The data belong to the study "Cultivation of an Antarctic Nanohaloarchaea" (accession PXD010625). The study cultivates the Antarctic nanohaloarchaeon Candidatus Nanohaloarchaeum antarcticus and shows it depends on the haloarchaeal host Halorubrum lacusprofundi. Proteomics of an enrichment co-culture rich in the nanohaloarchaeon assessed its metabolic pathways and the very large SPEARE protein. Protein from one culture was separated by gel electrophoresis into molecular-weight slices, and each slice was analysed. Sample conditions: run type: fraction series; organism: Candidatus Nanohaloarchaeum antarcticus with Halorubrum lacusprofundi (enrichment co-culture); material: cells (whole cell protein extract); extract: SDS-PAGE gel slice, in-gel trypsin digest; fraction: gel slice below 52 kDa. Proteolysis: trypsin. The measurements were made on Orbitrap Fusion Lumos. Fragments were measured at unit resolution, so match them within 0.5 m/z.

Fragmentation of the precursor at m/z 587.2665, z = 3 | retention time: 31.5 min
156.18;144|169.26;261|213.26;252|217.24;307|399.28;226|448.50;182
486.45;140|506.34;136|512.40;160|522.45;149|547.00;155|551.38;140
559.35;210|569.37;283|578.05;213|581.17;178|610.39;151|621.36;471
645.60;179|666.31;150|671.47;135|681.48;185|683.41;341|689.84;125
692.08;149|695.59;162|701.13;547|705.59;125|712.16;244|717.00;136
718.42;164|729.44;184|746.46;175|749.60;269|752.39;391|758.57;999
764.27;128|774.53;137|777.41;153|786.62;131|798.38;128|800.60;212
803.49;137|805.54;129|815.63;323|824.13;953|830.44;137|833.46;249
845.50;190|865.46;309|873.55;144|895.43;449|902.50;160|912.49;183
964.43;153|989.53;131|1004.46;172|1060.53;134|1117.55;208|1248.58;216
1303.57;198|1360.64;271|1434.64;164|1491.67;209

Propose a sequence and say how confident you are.
IMDARYDPDGNLWGH - 99%

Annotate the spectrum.
156.18: y1+ | 213.26: y2+ | 217.24: a2+ | 399.28: y3+ | 448.50: y8++ | 512.40: y4+ | 569.37: b5-H2O+ | 681.48: b12++ | 683.41: y6+ | 692.08: y12-H2O++ | 701.13: y12++ | 758.57: y13++ | 774.53: b13++ | 798.38: y7+ | 824.13: y14++ | 865.46: b7+ | 895.43: y8+ | 1060.53: b9-NH3+ | 1117.55: b10-NH3+ | 1248.58: b11+

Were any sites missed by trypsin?
Yes; the enzyme missed 1, after R5.

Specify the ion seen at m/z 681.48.
The peak at m/z 681.48 belongs to b12++, i.e. the first 12 residues (IMDARYDPDGNL), charge 2+.

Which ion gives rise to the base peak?
m/z 758.57 corresponds to y13++, i.e. the last 13 residues (DARYDPDGNLWGH), charge 2+.

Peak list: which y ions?
y1, y2, y3, y4, y6, y7, y8, y12, y13 and y14.